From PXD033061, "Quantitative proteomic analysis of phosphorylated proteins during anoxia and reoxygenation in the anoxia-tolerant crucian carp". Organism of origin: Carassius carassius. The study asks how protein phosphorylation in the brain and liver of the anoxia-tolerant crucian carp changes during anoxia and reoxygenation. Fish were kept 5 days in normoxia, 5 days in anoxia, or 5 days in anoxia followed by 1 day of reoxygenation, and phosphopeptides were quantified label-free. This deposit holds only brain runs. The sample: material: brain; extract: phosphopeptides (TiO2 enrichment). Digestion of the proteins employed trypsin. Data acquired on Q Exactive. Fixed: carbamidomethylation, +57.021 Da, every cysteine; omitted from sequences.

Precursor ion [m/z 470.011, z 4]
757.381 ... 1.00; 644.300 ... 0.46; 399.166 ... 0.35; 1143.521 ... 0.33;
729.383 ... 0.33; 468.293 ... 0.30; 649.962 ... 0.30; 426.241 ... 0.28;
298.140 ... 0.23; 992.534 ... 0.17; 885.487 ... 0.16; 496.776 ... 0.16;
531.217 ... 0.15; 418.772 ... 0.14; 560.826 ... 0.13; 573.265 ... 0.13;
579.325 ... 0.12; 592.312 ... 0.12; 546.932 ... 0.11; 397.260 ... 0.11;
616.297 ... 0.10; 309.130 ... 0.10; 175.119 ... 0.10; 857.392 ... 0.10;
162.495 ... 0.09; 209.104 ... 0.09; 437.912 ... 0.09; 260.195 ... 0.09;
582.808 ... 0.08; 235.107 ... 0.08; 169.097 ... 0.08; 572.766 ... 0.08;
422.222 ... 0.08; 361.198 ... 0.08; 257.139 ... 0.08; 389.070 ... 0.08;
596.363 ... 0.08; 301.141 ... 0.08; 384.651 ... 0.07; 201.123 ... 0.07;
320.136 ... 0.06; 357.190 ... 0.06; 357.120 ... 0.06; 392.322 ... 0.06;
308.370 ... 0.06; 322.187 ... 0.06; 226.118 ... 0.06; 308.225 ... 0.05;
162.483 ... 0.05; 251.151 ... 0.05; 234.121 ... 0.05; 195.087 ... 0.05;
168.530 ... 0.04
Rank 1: DRDGSLIKPAEVQAHLK (confidence 0.99)
Modifications: none; Share of listed intensity explained: 44%; Backbone bonds with an ion: 8 of 16; From protein: Carnitine O-palmitoyltransferase 2, mitochondrial (LOC113107223, A0A6P6PZD6); Protein positions: 274-290; Specificity: one end was not made by the enzyme
Fragment annotation:
b7+: 757.381
b6+: 644.300
y4+: 468.293
internal-PAE: 298.140
y9+: 992.534
b8+: 885.487
y9++: 496.776
b5+: 531.217
y10++: 560.826
y5-NH3+: 579.325
y3+: 397.260
y2+: 260.195
b11-H2O++: 582.808
y5+: 596.363
internal-AHL: 322.187